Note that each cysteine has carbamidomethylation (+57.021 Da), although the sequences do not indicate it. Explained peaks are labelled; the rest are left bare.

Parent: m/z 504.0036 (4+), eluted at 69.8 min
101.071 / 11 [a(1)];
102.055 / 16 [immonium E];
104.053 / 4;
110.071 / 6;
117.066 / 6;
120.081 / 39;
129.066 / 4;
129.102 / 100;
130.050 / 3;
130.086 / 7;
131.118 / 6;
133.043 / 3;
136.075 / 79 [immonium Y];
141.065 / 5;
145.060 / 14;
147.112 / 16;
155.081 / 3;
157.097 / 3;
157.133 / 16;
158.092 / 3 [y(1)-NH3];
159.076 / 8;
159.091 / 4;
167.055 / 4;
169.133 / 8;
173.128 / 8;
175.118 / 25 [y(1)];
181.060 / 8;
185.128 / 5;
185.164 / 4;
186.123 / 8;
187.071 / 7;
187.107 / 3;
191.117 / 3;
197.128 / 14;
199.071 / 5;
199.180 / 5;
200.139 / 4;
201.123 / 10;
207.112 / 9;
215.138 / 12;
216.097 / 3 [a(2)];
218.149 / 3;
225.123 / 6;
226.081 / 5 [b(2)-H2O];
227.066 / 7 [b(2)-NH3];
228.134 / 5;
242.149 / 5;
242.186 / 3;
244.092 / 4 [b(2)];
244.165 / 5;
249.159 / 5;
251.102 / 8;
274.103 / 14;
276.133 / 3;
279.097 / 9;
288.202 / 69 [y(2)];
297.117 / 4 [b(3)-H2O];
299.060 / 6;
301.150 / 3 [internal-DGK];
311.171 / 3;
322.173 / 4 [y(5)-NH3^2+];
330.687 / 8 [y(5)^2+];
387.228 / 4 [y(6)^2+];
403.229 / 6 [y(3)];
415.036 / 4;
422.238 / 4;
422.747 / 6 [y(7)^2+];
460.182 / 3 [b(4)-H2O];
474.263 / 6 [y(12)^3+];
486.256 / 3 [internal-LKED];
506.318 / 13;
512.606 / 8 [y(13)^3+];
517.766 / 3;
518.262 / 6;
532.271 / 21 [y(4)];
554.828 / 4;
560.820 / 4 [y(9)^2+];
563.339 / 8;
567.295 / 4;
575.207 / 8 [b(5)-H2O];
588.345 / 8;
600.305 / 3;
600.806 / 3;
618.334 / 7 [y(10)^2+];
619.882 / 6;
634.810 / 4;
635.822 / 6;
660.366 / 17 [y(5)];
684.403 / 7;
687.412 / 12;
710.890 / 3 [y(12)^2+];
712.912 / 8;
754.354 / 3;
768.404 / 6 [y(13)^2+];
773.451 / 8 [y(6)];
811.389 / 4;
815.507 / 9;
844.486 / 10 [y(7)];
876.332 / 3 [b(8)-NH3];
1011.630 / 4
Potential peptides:
* QDAYDGKDYIALKEDLR [confident]
Molecular formula: C88H137N23O31; Mass error: +0.1 ppm; Backbone bonds with an ion: 12 of 16

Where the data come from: Derived from Homo sapiens. These are HCD spectra.